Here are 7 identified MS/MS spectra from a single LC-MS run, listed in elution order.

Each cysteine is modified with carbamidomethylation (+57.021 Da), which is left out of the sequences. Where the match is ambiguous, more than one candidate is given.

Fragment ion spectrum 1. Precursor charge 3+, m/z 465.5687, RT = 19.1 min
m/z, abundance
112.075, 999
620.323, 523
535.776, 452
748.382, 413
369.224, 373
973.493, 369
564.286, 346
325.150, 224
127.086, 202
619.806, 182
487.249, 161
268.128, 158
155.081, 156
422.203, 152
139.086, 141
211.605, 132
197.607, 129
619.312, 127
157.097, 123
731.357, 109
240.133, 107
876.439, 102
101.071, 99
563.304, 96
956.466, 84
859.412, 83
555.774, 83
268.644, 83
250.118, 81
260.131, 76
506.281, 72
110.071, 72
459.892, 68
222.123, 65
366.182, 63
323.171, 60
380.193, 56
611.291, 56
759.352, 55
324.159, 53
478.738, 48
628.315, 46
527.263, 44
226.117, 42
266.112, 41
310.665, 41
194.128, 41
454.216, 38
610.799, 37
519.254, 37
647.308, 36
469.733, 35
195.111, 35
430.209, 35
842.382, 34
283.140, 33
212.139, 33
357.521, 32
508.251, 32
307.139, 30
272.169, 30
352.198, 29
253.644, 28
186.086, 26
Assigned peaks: 272.17 -> y2 | 369.22 -> y3 | 506.28 -> y4 | 253.64 -> y4²⁺ | 563.30 -> y5 | 620.32 -> y6 | 310.67 -> y6²⁺ | 748.38 -> y7 | 876.44 -> y8 | 973.49 -> y9 | 487.25 -> y9²⁺ | 535.78 -> y10²⁺ | 357.52 -> y10³⁺ | 564.29 -> y11²⁺ | 628.32 -> y12²⁺ | 268.13 -> b2 | 325.15 -> b3 | 422.20 -> b4 | 519.25 -> b5 | 647.31 -> b6 | 352.20 -> y3-NH3 | 731.36 -> y7-NH3 | 366.18 -> y7-NH3²⁺ | 859.41 -> y8-NH3 | 430.21 -> y8-NH3²⁺ | 956.47 -> y9-NH3 | 478.74 -> y9-NH3²⁺ | 527.26 -> y10-NH3²⁺ | 555.77 -> y11-NH3²⁺ | 619.81 -> y12-NH3²⁺ | 250.12 -> b2-H2O | 307.14 -> b3-H2O | 112.08 -> a1 | 240.13 -> a2 | 459.89 -> precursor-NH3³⁺ | 127.09 -> int GP-CO | 155.08 -> int GP | 186.09 -> int QG | 195.11 -> int PP | 226.12 -> int PQ | 283.14 -> int QGP | 323.17 -> int PPQ | 380.19 -> int QGPP | 508.25 -> int PPQQG | 101.07 -> imm. Q | 110.07 -> imm. H
Rank 1: (+42.01)-PQGPPQQGGHPRP
Posterior probability: 99%

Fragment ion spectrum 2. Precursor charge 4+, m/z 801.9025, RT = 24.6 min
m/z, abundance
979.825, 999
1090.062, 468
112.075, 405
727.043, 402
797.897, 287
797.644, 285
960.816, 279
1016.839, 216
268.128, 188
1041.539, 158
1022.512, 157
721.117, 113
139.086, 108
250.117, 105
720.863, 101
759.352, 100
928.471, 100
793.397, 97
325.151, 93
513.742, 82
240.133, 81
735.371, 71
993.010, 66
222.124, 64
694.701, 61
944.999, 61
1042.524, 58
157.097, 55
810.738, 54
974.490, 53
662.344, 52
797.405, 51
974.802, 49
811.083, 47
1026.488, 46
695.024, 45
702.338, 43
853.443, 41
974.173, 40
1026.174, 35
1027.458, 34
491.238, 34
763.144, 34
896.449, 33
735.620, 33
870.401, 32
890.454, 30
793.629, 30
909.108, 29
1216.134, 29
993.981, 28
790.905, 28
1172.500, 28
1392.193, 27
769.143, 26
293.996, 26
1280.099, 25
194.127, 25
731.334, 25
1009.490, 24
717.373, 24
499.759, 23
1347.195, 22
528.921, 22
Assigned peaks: 717.37 -> y7 | 993.01 -> y19²⁺ | 662.34 -> y19³⁺ | 1041.54 -> y20²⁺ | 694.70 -> y20³⁺ | 1090.06 -> y21²⁺ | 727.04 -> y21³⁺ | 810.74 -> y24³⁺ | 853.44 -> y25³⁺ | 1392.19 -> y27²⁺ | 928.47 -> y27³⁺ | 960.82 -> y28³⁺ | 720.86 -> y28⁴⁺ | 979.83 -> y29³⁺ | 1022.51 -> y30³⁺ | 268.13 -> b2 | 325.15 -> b3 | 1026.49 -> b10 | 513.74 -> b10²⁺ | 250.12 -> b2-H2O | 112.08 -> a1 | 240.13 -> a2 | 797.41 -> precursor-H2O⁴⁺ | 797.64 -> precursor-NH3⁴⁺ | 721.12 -> y28⁴⁺+i | 797.90 -> precursor-NH3⁴⁺+i
Rank 1: (+42.01)-PQGPPQQGGHPPPPQGRPQGPPQQGGHPRPP
Posterior probability: 90%

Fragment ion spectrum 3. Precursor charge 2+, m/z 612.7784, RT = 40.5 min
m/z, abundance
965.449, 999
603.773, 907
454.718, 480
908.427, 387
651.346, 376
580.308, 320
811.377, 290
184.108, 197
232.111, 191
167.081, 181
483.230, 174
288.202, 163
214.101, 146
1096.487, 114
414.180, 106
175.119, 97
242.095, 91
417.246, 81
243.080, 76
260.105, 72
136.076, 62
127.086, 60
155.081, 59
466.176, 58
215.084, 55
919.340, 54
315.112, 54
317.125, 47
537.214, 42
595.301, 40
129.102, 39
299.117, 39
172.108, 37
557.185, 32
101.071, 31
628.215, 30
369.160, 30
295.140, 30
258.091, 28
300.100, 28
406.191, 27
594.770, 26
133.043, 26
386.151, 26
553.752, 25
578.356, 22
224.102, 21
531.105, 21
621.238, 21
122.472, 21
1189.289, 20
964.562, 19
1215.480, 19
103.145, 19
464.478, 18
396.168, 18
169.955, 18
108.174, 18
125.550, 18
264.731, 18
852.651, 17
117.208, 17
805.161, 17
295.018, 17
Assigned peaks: 175.12 -> y1 | 288.20 -> y2 | 417.25 -> y3 | 580.31 -> y4 | 651.35 -> y5 | 811.38 -> y6 | 406.19 -> y6²⁺ | 908.43 -> y7 | 454.72 -> y7²⁺ | 965.45 -> y8 | 483.23 -> y8²⁺ | 1096.49 -> y9 | 260.11 -> b2 | 317.13 -> b3 | 414.18 -> b4 | 242.10 -> b2-H2O | 243.08 -> b2-NH3 | 299.12 -> b3-H2O | 300.10 -> b3-NH3 | 396.17 -> b4-H2O | 557.19 -> b5-NH3 | 628.22 -> b6-NH3 | 919.34 -> b8-H2O | 101.07 -> a1 | 232.11 -> a2 | 603.77 -> precursor-H2O²⁺ | 127.09 -> int GP-CO | 155.08 -> int GP | 258.09 -> int PC | 315.11 -> int GPC | 386.15 -> int GPCA | 133.04 -> imm. C(cam) | 136.08 -> imm. Y
Rank 1: QMGPCAYEIR
Posterior probability: 99%

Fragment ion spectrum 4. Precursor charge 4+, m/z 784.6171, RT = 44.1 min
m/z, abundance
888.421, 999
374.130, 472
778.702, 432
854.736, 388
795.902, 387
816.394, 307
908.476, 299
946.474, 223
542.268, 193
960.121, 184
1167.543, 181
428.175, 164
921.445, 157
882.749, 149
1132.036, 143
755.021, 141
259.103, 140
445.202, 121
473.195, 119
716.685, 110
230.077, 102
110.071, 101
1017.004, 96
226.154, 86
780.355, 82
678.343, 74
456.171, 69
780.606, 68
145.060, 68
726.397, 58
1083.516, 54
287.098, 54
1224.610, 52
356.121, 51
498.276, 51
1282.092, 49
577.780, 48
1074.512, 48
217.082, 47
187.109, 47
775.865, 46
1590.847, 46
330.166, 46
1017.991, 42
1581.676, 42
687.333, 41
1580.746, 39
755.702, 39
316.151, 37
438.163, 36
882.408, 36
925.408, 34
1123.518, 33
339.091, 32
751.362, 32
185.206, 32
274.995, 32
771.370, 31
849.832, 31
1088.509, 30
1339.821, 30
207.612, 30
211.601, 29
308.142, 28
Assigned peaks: 498.28 -> y4 | 726.40 -> y6 | 946.47 -> y8 | 1083.52 -> y9 | 542.27 -> y9²⁺ | 577.78 -> y10²⁺ | 795.90 -> y14²⁺ | 908.48 -> y16²⁺ | 1017.00 -> y18²⁺ | 678.34 -> y18³⁺ | 1074.51 -> y19²⁺ | 716.69 -> y19³⁺ | 1132.04 -> y20²⁺ | 755.02 -> y20³⁺ | 1167.54 -> y21²⁺ | 778.70 -> y21³⁺ | 816.39 -> y22³⁺ | 854.74 -> y23³⁺ | 888.42 -> y24³⁺ | 921.45 -> y25³⁺ | 145.06 -> b2 | 259.10 -> b3 | 374.13 -> b4 | 473.20 -> b5 | 1123.52 -> y20-NH3²⁺ | 356.12 -> b4-H2O | 456.17 -> b5-NH3 | 445.20 -> a5 | 780.36 -> precursor-NH3⁴⁺ | 187.11 -> int SV | 217.08 -> int TD | 226.15 -> int PK | 230.08 -> int ND | 287.10 -> int GND | 316.15 -> int DVT | 330.17 -> int TDI | 110.07 -> imm. H | 780.61 -> precursor-NH3⁴⁺+i
Rank 1: SGNDVTDIADDGCPKPPEIAHGYVEHSVR
Posterior probability: 99%

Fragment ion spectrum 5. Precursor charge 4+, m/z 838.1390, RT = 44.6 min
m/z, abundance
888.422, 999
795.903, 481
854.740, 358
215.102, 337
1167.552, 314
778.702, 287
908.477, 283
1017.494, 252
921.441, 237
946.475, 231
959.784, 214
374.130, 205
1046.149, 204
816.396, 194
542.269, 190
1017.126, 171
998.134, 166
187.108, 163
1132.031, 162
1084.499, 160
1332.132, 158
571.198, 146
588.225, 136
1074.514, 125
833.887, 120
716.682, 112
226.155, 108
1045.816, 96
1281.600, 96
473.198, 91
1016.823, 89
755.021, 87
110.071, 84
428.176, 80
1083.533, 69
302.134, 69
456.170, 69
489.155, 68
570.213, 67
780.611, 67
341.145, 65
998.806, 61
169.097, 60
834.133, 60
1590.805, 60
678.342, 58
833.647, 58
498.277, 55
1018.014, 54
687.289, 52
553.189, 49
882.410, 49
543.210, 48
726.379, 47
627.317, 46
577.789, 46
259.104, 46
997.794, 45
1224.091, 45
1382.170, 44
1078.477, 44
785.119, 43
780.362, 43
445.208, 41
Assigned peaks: 498.28 -> y4 | 627.32 -> y5 | 946.48 -> y8 | 1083.53 -> y9 | 542.27 -> y9²⁺ | 577.79 -> y10²⁺ | 1590.81 -> y14 | 795.90 -> y14²⁺ | 908.48 -> y16²⁺ | 678.34 -> y18³⁺ | 1074.51 -> y19²⁺ | 716.68 -> y19³⁺ | 1132.03 -> y20²⁺ | 755.02 -> y20³⁺ | 1167.55 -> y21²⁺ | 778.70 -> y21³⁺ | 1224.09 -> y22²⁺ | 816.40 -> y22³⁺ | 1281.60 -> y23²⁺ | 854.74 -> y23³⁺ | 1332.13 -> y24²⁺ | 888.42 -> y24³⁺ | 921.44 -> y25³⁺ | 959.78 -> y26³⁺ | 997.79 -> y27³⁺ | 1045.82 -> y29³⁺ | 215.10 -> b2 | 302.13 -> b3 | 473.20 -> b5 | 588.23 -> b6 | 687.29 -> b7 | 341.15 -> b4-H2O | 456.17 -> b5-NH3 | 570.21 -> b6-H2O | 571.20 -> b6-NH3 | 187.11 -> a2 | 833.89 -> precursor-NH3⁴⁺ | 226.16 -> int PK | 259.10 -> int SGN | 374.13 -> int DSGN | 110.07 -> imm. H | 834.13 -> precursor-NH3⁴⁺+i | 1046.15 -> y29³⁺+i
Rank 1: VDSGNDVTDIADDGCPKPPEIAHGYVEHSVR
Posterior probability: 99%

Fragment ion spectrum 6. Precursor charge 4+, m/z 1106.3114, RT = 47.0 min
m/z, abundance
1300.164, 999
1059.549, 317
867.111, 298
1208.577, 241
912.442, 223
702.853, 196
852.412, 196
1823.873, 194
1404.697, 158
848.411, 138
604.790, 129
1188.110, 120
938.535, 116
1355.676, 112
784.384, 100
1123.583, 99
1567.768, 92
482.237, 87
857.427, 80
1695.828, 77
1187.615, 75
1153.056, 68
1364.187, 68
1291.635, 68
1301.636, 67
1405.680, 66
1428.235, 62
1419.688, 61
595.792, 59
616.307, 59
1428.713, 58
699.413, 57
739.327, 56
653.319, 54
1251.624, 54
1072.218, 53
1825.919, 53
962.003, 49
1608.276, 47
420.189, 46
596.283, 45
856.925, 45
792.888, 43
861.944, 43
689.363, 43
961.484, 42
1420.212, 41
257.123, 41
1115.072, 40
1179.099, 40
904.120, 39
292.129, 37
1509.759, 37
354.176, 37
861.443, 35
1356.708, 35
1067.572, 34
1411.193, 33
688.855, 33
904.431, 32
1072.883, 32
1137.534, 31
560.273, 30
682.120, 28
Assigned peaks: 699.41 -> y6 | 938.54 -> y9 | 1067.57 -> y10 | 861.94 -> y16²⁺ | 961.48 -> y18²⁺ | 1059.55 -> y20²⁺ | 1123.58 -> y21²⁺ | 1187.62 -> y22²⁺ | 1251.62 -> y23²⁺ | 1300.16 -> y24²⁺ | 867.11 -> y24³⁺ | 1364.19 -> y25²⁺ | 1428.24 -> y26²⁺ | 1509.76 -> y27²⁺ | 1072.22 -> y29³⁺ | 739.33 -> b6 | 852.41 -> b7 | 1137.53 -> b10 | 1208.58 -> b11 | 604.79 -> b11²⁺ | 653.32 -> b12²⁺ | 1404.70 -> b13 | 702.85 -> b13²⁺ | 1567.77 -> b14 | 784.38 -> b14²⁺ | 1695.83 -> b15 | 848.41 -> b15²⁺ | 1823.87 -> b16 | 912.44 -> b16²⁺ | 1153.06 -> b20²⁺ | 1115.07 -> y21-NH3²⁺ | 1179.10 -> y22-NH3²⁺ | 1291.64 -> y24-NH3²⁺ | 1355.68 -> y25-NH3²⁺ | 1419.69 -> y26-NH3²⁺ | 560.27 -> b10-H2O²⁺ | 595.79 -> b11-H2O²⁺ | 596.28 -> b11-NH3²⁺ | 257.12 -> int QQ | 292.13 -> int YQ | 354.18 -> int QQP | 420.19 -> int YQQ | 482.24 -> int QQPQ | 616.31 -> int PVYQQ | 1188.11 -> y22²⁺+i
Rank 1: (-17.03)-QQQPHHIPTSAPVYQQPQQQPVAQSYGGYKEPAAPVSIQR
Posterior probability: 90%

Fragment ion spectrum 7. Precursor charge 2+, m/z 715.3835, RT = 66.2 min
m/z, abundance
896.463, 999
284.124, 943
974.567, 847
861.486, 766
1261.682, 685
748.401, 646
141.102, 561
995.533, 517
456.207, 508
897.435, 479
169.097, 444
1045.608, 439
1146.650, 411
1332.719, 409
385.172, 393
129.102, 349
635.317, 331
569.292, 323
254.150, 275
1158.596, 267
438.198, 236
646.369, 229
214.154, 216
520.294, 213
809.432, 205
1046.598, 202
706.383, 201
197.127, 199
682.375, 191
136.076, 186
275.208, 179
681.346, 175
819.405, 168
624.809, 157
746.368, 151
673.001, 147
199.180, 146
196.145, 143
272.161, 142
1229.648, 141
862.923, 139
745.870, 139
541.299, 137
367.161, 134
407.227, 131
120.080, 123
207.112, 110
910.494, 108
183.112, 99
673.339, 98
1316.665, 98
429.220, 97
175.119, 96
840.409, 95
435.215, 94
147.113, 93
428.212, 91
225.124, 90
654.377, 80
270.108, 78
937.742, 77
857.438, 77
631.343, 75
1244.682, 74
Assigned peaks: 147.11 -> y1 | 275.21 -> y2 | 520.29 -> y4 | 635.32 -> y5 | 748.40 -> y6 | 861.49 -> y7 | 974.57 -> y8 | 1045.61 -> y9 | 1146.65 -> y10 | 1261.68 -> y11 | 631.34 -> y11²⁺ | 1332.72 -> y12 | 169.10 -> b2 | 284.12 -> b3 | 385.17 -> b4 | 456.21 -> b5 | 569.29 -> b6 | 682.38 -> b7 | 910.49 -> b9 | 129.10 -> y1-H2O | 367.16 -> b4-H2O | 438.20 -> b5-H2O | 141.10 -> a2 | 428.21 -> a5 | 541.30 -> a6 | 654.38 -> a7 | 706.38 -> precursor-H2O²⁺
Rank 1: PADTALLLDNMKK
Posterior probability: 90%

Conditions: The sample material stems from Homo sapiens. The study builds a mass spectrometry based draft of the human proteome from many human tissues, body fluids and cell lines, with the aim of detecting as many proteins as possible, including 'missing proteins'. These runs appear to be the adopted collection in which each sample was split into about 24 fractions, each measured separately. How were the ions fragmented? By HCD.